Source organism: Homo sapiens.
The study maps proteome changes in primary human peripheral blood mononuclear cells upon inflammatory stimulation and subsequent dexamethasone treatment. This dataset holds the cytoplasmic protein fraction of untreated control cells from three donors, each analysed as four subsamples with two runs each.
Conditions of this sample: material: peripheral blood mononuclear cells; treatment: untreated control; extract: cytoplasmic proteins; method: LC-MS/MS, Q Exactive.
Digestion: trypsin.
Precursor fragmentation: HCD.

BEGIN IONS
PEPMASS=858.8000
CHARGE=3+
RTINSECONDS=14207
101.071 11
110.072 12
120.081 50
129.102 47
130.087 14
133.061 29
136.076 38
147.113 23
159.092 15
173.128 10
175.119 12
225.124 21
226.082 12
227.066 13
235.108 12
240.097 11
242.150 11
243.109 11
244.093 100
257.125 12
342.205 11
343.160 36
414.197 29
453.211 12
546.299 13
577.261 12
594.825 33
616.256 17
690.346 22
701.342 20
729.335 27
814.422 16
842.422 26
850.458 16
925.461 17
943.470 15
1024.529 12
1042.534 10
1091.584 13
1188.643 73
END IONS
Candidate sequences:
* DQVAYLIQQNVIPPFC(cam)NLLTVK with an M+1 precursor (0.90)
PTMs: carbamidomethylation on C16; Molecular formula: C118H189N29O33S; Cleavages seen: 8 of 21; Species: Homo sapiens; Neutral mass: 2573.378 Da (M+1 peak); Residues whose order the peaks leave open: D1-Q2, I7-I12, P14-V21
Annotated peaks:
101.071,Imm-Q
120.081,Imm-F
129.102,y1-H2O
130.087,y1-NH3
136.076,Imm-Y
147.113,y1
226.082,b2-H2O
227.066,b2-NH3
235.108,internal AY
242.150,internal IQ
243.109,internal QN
244.093,b2
257.125,internal QQ
343.160,b3
414.197,b4
546.299,y9 2+
577.261,b5
594.825,y10 2+
616.256,internal PPFC(cam)N
690.346,b6
729.335,internal PPFC(cam)NL
1091.584,y9
1188.643,y10